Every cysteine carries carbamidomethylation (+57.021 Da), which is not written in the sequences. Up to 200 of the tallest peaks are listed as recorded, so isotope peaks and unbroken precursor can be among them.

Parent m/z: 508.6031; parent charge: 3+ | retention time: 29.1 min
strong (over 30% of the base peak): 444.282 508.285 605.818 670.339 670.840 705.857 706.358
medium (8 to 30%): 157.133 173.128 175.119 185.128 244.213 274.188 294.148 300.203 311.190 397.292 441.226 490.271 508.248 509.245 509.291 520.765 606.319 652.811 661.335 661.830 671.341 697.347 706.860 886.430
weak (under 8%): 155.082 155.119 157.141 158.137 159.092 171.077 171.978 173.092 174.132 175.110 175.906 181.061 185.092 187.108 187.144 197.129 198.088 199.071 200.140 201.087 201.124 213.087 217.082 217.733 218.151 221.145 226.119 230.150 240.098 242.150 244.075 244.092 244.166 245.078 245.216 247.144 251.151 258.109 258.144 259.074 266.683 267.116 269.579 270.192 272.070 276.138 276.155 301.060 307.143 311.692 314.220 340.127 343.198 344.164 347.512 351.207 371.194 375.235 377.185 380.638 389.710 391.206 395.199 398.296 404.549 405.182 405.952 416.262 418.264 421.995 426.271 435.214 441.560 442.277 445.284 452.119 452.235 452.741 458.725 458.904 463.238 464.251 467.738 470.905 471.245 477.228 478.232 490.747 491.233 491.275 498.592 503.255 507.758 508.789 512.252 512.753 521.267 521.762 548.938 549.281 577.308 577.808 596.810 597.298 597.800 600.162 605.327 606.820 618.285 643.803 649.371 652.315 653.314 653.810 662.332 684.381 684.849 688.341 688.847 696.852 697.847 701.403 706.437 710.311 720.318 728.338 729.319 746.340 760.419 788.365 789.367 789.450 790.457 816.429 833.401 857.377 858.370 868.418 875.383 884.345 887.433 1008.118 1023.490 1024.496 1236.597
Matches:
1) IAEGIHSDREIQR - 0.99
PTMs: none | Chemical formula: C63H106N22O22 | Monoisotopic mass: 1522.7852 Da | Error: +1.5 ppm | Protein's organism: Entamoeba histolytica
Fragment annotation: a2 (157.133); a2+i (158.137); int AE-CO (173.092); y1 (175.119); b2 (185.128); int AE (201.087); int AEG-H2O (240.098); int IQ (242.150); int IH (251.151); int AEG (258.109); int HSD (340.127); a4 (343.198); y5(2+) (351.207); b4 (371.194); y3 (416.262); y7(2+) (452.235); y7(2+)+i (452.741); y12(3+) (470.905); y8-NH3(2+) (512.252); y8-NH3(2+)+i (512.753); y8(2+) (520.765); y8(2+)+i (521.267); y9(2+) (577.308); y9(2+)+i (577.808); y10-H2O(2+) (596.810); y10(2+) (605.818); y10(2+)+i (606.319); y10(2+)+2i (606.820); y11-H2O(2+) (661.335); y11(2+) (670.339); y11(2+)+i (670.840); y11(2+)+2i (671.341); y5-NH3 (684.381); y12-H2O(2+) (696.852); y12-NH3(2+) (697.347); y12-NH3(2+)+i (697.847); y5 (701.403); y12(2+) (705.857); y12(2+)+i (706.358); y12(2+)+2i (706.860); y6 (816.429); y7-NH3 (886.430); y7-NH3+i (887.433); y8-NH3 (1023.490); y8-NH3+i (1024.496)

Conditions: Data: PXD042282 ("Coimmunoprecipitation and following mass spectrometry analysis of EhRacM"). Sampled organism(s): Entamoeba histolytica HM-1:IMSS. Sample conditions: strain: HM-1:IMSS; material: trophozoites; genotype: empty vector (pEhEx-HA mock); treatment: DSP crosslinking; medium: BIS medium; extract: anti-HA co-immunoprecipitation eluate. Cleaved with trypsin. These spectra were measured on Orbitrap Fusion Lumos.